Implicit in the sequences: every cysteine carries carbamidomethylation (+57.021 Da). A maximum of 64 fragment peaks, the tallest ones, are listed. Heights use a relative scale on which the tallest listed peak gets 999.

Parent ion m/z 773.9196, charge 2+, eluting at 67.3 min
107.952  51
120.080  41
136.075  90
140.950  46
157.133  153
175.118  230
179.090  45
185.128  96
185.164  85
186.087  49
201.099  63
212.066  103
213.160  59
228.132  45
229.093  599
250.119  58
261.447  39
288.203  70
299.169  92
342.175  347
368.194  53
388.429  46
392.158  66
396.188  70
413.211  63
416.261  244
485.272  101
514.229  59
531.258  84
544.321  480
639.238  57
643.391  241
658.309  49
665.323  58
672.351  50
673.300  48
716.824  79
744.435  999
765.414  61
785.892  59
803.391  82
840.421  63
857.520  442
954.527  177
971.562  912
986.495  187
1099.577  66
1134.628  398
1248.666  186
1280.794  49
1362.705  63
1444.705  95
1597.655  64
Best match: IANNYNLTVQQIR [0.99]
Formula: C67H111N21O21
Calculated monoisotopic mass: 1545.8263 Da
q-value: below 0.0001
From protein: Peptidoglycan endopeptidase LytF (lytF, O07532)
Precursor neutral mass: 1545.825 Da
Stretches of unproven order: I1-A2
Fragment assignments: 175.118 is y1; 288.203 is y2; 416.261 is y3; 544.321 is y4; 643.391 is y5; 744.435 is y6; 857.520 is y7; 971.562 is y8; 1134.628 is y9; 1248.666 is y10; 1362.705 is y11; 185.128 is b2; 299.169 is b3; 413.211 is b4; 954.527 is y8-NH3; 396.188 is b4-NH3; 673.300 is b6-NH3; 986.495 is b9-NH3; 157.133 is a2; 765.414 is precursor-NH3++; 186.087 is internal AN; 201.099 is internal NN-CO; 228.132 is internal NL; 229.093 is internal NN; 392.158 is internal NNY; 136.075 is Y immonium

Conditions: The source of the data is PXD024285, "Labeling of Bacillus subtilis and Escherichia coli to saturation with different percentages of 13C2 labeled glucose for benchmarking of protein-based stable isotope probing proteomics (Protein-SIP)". Organisms in this study: Escherichia coli and Bacillus subtilis subsp. subtilis 6051-HGW. Conditions of this sample: strain: ATCC 6051; material: cells; medium: Bacillus minimal medium with glucose; treatment: glucose-2-13C labeling; dose: 0% 13C2 glucose (natural abundance). Peptides were produced with trypsin as the protease. Acquisition details: instrument Q Exactive Plus, fragmentation HCD.